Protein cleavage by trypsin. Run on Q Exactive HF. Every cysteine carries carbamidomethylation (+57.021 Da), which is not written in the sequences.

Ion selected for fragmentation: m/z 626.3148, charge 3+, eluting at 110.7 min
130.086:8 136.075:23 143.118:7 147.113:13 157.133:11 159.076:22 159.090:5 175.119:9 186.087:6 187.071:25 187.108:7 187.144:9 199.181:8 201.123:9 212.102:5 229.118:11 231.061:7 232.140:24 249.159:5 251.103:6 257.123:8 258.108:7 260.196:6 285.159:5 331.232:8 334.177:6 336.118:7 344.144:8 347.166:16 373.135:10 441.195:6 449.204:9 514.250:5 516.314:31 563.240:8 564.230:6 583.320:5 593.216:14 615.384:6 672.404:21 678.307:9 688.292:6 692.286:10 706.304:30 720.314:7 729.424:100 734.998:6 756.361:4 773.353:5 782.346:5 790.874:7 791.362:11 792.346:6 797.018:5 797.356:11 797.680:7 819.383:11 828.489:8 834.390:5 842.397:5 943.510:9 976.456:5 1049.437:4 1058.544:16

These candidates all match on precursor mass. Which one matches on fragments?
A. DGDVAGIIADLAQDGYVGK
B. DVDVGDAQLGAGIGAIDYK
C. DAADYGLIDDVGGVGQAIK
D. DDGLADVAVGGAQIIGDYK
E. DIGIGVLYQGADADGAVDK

(C)

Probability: 0.99
Interpreted peaks:
729.42: y8
516.31: y5
706.30: b7
187.07: b2
136.08: imm(Y)
159.08: a2
672.40: y7
1058.54: y11
593.22: b6
147.11: y1
229.12: internal-ID
819.38: b8
373.14: b4
449.20: internal-DYGL
201.12: internal-ID-CO
943.51: y10
678.31: a7
257.12: internal-GQA
130.09: y1-NH3
331.23: y3
344.14: internal-IDD
828.49: y9
336.12: internal-DYG
258.11: b3
231.06: internal-DD
615.38: y6
260.20: y2
186.09: internal-GQ
688.29: b7-H2O
334.18: internal-YGL
1049.44: b10